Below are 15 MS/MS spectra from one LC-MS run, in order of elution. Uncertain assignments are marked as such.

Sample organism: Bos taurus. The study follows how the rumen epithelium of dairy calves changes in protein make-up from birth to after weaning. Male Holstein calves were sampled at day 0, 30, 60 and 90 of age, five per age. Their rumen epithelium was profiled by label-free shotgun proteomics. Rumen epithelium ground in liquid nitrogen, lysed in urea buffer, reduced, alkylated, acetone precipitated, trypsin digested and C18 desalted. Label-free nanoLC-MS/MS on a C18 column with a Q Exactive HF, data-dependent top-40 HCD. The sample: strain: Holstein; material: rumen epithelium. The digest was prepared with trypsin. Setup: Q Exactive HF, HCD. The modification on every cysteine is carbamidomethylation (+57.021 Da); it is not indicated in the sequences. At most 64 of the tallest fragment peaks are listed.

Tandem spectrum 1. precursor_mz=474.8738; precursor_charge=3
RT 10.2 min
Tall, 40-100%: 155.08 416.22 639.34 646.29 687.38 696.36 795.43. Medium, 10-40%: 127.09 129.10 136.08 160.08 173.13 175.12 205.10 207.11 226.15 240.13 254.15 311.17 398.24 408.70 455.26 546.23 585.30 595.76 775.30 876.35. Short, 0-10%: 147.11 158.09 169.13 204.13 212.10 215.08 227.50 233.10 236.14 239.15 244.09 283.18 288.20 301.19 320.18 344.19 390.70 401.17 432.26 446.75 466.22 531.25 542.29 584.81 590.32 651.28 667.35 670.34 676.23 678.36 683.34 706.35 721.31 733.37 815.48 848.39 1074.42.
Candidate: MTVCDERDPSGR, high
PTMs: only the fixed ones; Theoretical neutral mass: 1421.6027 Da; Order taken from the database: P9-G11
Assignments:
m/z 158.09: y1-NH3
m/z 175.12: y1
m/z 205.10: a2
m/z 215.08: b2-H2O
m/z 233.10: b2
m/z 344.19: y6++
m/z 401.17: int(DER)
m/z 408.70: y7++
m/z 416.22: y4
m/z 466.22: y8++
m/z 531.25: y5
m/z 546.23: y9++
m/z 595.76: y10++
m/z 646.29: y11++
m/z 1074.42: y9-NH3

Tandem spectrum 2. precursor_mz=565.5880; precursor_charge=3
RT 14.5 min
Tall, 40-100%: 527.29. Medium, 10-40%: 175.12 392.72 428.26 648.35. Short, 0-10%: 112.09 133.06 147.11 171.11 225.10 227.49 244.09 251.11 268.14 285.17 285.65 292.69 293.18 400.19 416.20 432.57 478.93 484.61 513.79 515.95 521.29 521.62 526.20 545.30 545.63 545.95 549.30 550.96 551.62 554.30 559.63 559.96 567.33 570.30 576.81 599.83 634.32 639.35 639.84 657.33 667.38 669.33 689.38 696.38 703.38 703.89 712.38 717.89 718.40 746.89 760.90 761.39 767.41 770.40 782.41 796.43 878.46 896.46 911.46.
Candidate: SHWDPETGQSPSNPR, fairly high
PTMs: none; Theoretical neutral mass: 1693.7445 Da; Order taken from the database: S1-H2, W3-D4, P5-Q9, P11-P14
Assignments:
m/z 112.09: imm(R-NH3)
m/z 175.12: y1
m/z 225.10: b2
m/z 285.65: y5++
m/z 526.20: b4
m/z 570.30: y5
m/z 657.33: y6

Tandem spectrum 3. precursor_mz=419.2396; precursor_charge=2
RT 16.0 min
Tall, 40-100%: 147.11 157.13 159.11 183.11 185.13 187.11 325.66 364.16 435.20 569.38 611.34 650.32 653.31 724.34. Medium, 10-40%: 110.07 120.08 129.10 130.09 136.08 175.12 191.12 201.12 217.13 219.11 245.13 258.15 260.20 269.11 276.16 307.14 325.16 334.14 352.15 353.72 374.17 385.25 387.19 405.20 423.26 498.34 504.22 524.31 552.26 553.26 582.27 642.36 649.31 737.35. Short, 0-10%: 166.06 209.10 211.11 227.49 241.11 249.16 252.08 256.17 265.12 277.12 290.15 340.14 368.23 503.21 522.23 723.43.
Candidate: MHAIPLR, fairly high
PTMs: none; Theoretical neutral mass: 836.4691 Da; Order taken from the database: P5-L6
Assignments:
m/z 110.07: imm(H)
m/z 175.12: y1
m/z 241.11: a2
m/z 269.11: b2
m/z 340.14: b3
m/z 353.72: y6++
m/z 368.23: y3-NH3
m/z 385.25: y3
m/z 498.34: y4
m/z 569.38: y5

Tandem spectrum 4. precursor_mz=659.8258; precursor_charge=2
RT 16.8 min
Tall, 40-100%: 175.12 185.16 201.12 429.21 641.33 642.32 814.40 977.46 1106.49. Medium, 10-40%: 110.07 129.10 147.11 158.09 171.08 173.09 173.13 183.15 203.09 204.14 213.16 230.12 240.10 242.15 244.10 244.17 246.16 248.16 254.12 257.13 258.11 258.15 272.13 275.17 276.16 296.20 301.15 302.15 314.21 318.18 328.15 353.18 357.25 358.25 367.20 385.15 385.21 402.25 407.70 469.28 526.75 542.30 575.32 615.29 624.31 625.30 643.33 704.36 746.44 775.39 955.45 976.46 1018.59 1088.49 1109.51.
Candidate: LVESDAEAETVR, high
PTMs: none; Theoretical neutral mass: 1317.6412 Da; Order taken from the database: L1-V2, S4-D5, A8-V11
Assignments:
m/z 158.09: y1-NH3
m/z 175.12: y1
m/z 185.16: a2
m/z 213.16: b2
m/z 314.21: a3
m/z 575.32: y5
m/z 615.29: b6
m/z 704.36: y6
m/z 775.39: y7
m/z 977.46: y9
m/z 1088.49: y10-H2O
m/z 1106.49: y10

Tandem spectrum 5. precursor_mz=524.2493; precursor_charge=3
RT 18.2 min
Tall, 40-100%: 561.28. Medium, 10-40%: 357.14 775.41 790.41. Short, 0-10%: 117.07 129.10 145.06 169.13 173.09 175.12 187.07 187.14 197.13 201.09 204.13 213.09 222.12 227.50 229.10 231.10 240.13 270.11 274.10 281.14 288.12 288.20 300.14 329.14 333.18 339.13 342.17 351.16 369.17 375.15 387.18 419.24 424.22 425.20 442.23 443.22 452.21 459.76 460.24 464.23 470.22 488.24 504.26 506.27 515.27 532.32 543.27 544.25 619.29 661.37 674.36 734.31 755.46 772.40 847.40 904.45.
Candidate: KVFANQEDCAGFGK, low
Assignments:
m/z 129.10: y1-H2O
m/z 204.13: y2
m/z 240.13: y5++

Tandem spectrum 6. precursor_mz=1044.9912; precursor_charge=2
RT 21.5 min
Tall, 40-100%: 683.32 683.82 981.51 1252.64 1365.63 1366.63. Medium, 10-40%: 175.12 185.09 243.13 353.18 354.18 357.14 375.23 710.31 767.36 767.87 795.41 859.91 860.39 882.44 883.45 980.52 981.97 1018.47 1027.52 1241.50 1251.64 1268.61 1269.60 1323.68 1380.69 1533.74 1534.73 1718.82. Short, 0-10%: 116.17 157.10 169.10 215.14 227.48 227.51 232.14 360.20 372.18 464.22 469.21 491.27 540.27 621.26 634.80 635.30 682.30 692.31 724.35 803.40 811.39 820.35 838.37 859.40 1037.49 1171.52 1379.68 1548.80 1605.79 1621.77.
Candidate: LEEPSPAPPSSDSPHADSLR, high
PTMs: none; Theoretical neutral mass: 2087.9760 Da; Order taken from the database: L1-E2, P4-S5, P6-A7, S10-D12, P14-D17, S18-L19
Assignments:
m/z 175.12: y1
m/z 215.14: a2
m/z 243.13: b2
m/z 353.18: int(PSPA)
m/z 372.18: b3
m/z 375.23: y3
m/z 634.80: y12++
m/z 635.30: b6-H2O
m/z 683.32: y13++
m/z 683.82: y13++ isotope
m/z 724.35: b7
m/z 767.36: y15++
m/z 767.87: y15++ isotope
m/z 795.41: y7
m/z 803.40: b8-H2O
m/z 859.40: y17++
m/z 882.44: y8
m/z 1171.52: y11
m/z 1268.61: y12
m/z 1269.60: y12 isotope
m/z 1365.63: y13
m/z 1366.63: y13 isotope
m/z 1533.74: y15

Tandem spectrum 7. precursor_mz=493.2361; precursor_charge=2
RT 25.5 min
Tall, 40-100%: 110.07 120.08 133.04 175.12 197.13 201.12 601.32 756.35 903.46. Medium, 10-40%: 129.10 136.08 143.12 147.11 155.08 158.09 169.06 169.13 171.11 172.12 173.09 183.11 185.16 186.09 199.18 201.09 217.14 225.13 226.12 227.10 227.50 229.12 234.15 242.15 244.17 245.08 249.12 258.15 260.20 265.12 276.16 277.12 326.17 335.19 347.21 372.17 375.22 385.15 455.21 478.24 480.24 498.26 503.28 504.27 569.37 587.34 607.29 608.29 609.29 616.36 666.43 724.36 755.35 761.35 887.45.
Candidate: (pyro)-QICPEVEK, high
PTMs: cyclisation to pyroglutamate on the N-terminus; Theoretical neutral mass: 984.4586 Da; Order taken from the database: Q1-I2
Assignments:
m/z 129.10: y1-H2O
m/z 133.04: imm(C(cam))
m/z 147.11: y1
m/z 197.13: a2
m/z 225.13: b2
m/z 258.15: y2-H2O
m/z 276.16: y2
m/z 372.17: y6-H2O++
m/z 375.22: y3
m/z 385.15: b3
m/z 504.27: y4
m/z 601.32: y5
m/z 761.35: y6

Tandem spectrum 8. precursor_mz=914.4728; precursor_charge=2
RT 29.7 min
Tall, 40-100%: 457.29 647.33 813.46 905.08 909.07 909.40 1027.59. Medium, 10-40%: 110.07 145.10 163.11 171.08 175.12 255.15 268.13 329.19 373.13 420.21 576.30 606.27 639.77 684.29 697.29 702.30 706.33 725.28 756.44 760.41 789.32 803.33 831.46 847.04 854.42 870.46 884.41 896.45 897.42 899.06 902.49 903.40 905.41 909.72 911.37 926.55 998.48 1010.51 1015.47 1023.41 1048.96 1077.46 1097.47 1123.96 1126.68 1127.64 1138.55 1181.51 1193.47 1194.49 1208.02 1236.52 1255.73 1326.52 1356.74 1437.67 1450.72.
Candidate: VGGEETEVTIGGLEPGRK, fairly high
PTMs: none; Theoretical neutral mass: 1826.9374 Da; Order taken from the database: V1-E5, T6-E7, G12-E14, P15-K18
Assignments:
m/z 457.29: y4
m/z 684.29: b7-H2O
m/z 702.30: b7
m/z 756.44: y7
m/z 813.46: y8
m/z 884.41: b9-H2O
m/z 926.55: y9
m/z 1027.59: y10
m/z 1126.68: y11
m/z 1356.74: y13
m/z 1450.72: b15-H2O

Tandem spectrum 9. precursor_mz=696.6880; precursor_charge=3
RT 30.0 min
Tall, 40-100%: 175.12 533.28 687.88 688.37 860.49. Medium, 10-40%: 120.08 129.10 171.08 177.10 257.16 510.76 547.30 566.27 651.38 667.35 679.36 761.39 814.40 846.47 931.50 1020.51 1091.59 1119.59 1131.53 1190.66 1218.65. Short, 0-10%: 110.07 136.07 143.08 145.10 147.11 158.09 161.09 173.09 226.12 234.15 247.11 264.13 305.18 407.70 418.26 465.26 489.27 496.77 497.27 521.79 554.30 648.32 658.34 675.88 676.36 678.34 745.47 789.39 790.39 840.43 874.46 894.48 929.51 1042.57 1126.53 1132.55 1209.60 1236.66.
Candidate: TANKDHLVTAYNHLFESK, fairly high
PTMs: none; Theoretical neutral mass: 2087.0436 Da; Order taken from the database: T1-A2, N3-V8, T9-Y11, N12-E16
Assignments:
m/z 110.07: imm(H)
m/z 120.08: imm(F)
m/z 129.10: y1-H2O
m/z 136.07: imm(Y)
m/z 145.10: a2
m/z 147.11: y1
m/z 173.09: b2
m/z 234.15: y2
m/z 874.46: y7
m/z 1209.60: y10

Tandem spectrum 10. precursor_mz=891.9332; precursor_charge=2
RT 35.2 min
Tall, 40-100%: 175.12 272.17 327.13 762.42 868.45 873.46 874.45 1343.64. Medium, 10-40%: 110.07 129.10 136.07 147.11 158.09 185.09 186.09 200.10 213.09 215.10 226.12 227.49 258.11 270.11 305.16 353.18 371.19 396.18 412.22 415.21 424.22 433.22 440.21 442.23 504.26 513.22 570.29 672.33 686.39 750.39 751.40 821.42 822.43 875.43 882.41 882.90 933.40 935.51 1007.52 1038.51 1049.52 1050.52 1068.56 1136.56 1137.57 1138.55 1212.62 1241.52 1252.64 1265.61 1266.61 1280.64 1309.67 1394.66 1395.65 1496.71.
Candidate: DPGGIPAGSTDEPPMLTK, fairly high
PTMs: none; Theoretical neutral mass: 1781.8506 Da; Order taken from the database: D1-P2, P6-E12, P13-T17
Assignments:
m/z 129.10: y1-H2O
m/z 147.11: y1
m/z 185.09: a2
m/z 213.09: b2
m/z 270.11: b3
m/z 327.13: b4
m/z 440.21: b5
m/z 672.33: y13++
m/z 686.39: y6
m/z 1343.64: y13
m/z 1496.71: y15-NH3
Probable co-eluting peptide: VDATEESDLAQQYGVR, charge 2, m/z 890.92; its peaks: y1 175.12, b2 215.10, y6 750.39, y7 821.42, y11 1265.61, y12 1394.66

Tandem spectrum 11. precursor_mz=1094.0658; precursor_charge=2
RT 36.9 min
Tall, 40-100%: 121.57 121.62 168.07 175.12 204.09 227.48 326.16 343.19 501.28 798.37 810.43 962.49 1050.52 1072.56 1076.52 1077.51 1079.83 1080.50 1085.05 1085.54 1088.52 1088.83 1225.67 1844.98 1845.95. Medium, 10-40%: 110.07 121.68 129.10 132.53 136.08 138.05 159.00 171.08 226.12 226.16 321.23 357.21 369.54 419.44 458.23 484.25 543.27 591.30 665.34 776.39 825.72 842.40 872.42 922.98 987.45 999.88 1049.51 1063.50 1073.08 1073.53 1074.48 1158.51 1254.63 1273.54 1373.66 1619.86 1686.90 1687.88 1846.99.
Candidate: WRPQPPAEGPAGELTVPGTAR, fairly high
PTMs: none; Theoretical neutral mass: 2186.1232 Da; Order taken from the database: W1-R2, P3-Q4, P6-E8, G9-E13, L14-V16, P17-A20
Assignments:
m/z 175.12: y1
m/z 226.12: int(GPA)
m/z 326.16: b2-NH3
m/z 343.19: b2
m/z 484.25: y5-NH3
m/z 501.28: y5
m/z 665.34: b5
m/z 810.43: y17++
m/z 922.98: y19++
m/z 962.49: b8
m/z 1085.05: precursor-H2O++
m/z 1085.54: precursor-NH3++
m/z 1225.67: y13
m/z 1373.66: b13
m/z 1619.86: y17
m/z 1844.98: y19

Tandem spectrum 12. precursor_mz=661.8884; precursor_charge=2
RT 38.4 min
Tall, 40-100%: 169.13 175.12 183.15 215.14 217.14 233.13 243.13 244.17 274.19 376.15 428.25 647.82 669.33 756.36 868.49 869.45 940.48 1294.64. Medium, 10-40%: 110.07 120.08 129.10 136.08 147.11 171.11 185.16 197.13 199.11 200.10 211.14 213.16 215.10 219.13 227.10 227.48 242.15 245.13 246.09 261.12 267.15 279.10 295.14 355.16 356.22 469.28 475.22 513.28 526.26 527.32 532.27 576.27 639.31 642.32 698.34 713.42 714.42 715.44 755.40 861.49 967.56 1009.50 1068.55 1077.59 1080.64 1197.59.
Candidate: EILVLLEHQTK, high
PTMs: none; Theoretical neutral mass: 1321.7606 Da; Order taken from the database: E1-I2, H8-T10
Assignments:
m/z 110.07: imm(H)
m/z 129.10: y1-H2O
m/z 147.11: y1
m/z 215.14: a2
m/z 243.13: b2
m/z 356.22: b3
m/z 513.28: y4
m/z 642.32: y5
m/z 755.40: y6
m/z 868.49: y7
m/z 967.56: y8
m/z 1080.64: y9

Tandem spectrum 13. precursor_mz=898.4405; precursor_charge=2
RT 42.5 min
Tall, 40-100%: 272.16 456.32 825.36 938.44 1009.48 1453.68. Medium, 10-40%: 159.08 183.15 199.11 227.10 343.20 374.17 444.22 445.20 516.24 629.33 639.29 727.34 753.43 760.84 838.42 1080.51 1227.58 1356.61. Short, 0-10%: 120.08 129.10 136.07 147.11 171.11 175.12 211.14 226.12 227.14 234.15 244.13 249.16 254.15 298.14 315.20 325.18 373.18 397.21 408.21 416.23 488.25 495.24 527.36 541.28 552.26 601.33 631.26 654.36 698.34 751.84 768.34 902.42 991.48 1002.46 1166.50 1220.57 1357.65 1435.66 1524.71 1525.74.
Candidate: TGLAPEFAALGESGSSSSK, high
PTMs: none; Theoretical neutral mass: 1794.8636 Da; Order taken from the database: T1-G2, P5-E6
Assignments:
m/z 120.08: imm(F)
m/z 129.10: y1-H2O
m/z 147.11: y1
m/z 159.08: b2
m/z 171.11: int(GL)
m/z 199.11: int(PE-CO)
m/z 227.10: int(PE)
m/z 234.15: y2
m/z 254.15: b3-H2O
m/z 272.16: b3
m/z 298.14: int(APE)
m/z 315.20: a4
m/z 325.18: b4-H2O
m/z 343.20: b4
m/z 374.17: int(PEF)
m/z 408.21: y4
m/z 445.20: int(APEF)
m/z 495.24: y5
m/z 516.24: int(PEFAA)
m/z 552.26: y6
m/z 629.33: int(PEFAAL)
m/z 639.29: y7
m/z 727.34: y15++
m/z 768.34: y8
m/z 825.36: y9
m/z 938.44: y10
m/z 991.48: y11-H2O
m/z 1009.48: y11
m/z 1080.51: y12
m/z 1227.58: y13
m/z 1435.66: y15-H2O
m/z 1453.68: y15
m/z 1524.71: y16

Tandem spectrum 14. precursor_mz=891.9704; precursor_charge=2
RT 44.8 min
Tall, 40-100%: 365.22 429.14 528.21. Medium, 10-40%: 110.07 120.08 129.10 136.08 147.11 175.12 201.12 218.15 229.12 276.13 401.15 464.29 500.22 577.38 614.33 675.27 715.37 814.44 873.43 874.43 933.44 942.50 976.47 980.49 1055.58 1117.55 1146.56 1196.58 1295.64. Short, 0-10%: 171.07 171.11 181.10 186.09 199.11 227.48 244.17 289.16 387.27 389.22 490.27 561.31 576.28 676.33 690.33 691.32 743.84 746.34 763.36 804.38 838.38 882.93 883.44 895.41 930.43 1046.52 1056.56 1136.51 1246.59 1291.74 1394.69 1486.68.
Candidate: GQSLDNLIQVTPEVNR, fairly high
PTMs: none; Theoretical neutral mass: 1781.9272 Da; Order taken from the database: G1-Q2, S3-L7, P12-V14
Assignments:
m/z 175.12: y1
m/z 186.09: b2
m/z 289.16: y2
m/z 614.33: y5
m/z 715.37: y6
m/z 814.44: y7
m/z 942.50: y8
m/z 1055.58: y9

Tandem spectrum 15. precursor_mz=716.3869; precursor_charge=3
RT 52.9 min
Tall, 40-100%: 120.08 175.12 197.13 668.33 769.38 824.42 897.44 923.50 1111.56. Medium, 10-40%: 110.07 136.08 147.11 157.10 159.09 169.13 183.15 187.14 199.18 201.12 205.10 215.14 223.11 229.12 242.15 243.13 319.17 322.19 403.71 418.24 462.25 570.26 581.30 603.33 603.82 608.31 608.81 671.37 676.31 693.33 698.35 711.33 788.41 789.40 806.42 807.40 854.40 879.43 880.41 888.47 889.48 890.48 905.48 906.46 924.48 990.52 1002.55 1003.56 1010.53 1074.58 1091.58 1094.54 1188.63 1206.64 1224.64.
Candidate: QHTSLGSLVLTIQTSYVGSR, high
PTMs: none; Theoretical neutral mass: 2146.1382 Da; Order taken from the database: Q1-S7, G18-S19
Assignments:
m/z 110.07: imm(H)
m/z 136.08: imm(Y)
m/z 157.10: int(VG)
m/z 175.12: y1
m/z 187.14: int(LT-CO)
m/z 197.13: int(LT-H2O)
m/z 201.12: int(SL)
m/z 215.14: int(LT)
m/z 242.15: int(IQ)
m/z 319.17: y3
m/z 403.71: b8-H2O++
m/z 418.24: y4
m/z 462.25: b9++
m/z 581.30: y5
m/z 603.82: y11-H2O++
m/z 668.33: y6
m/z 693.33: b7-H2O
m/z 711.33: b7
m/z 769.38: y7
m/z 806.42: b8-H2O
m/z 807.40: b8-NH3
m/z 824.42: b8
m/z 879.43: y8-H2O
m/z 880.41: y8-NH3
m/z 897.44: y8
m/z 905.48: b9-H2O
m/z 906.46: b9-NH3
m/z 923.50: b9
m/z 1010.53: y9
m/z 1094.54: y10-NH3
m/z 1111.56: y10
m/z 1206.64: y11-H2O
m/z 1224.64: y11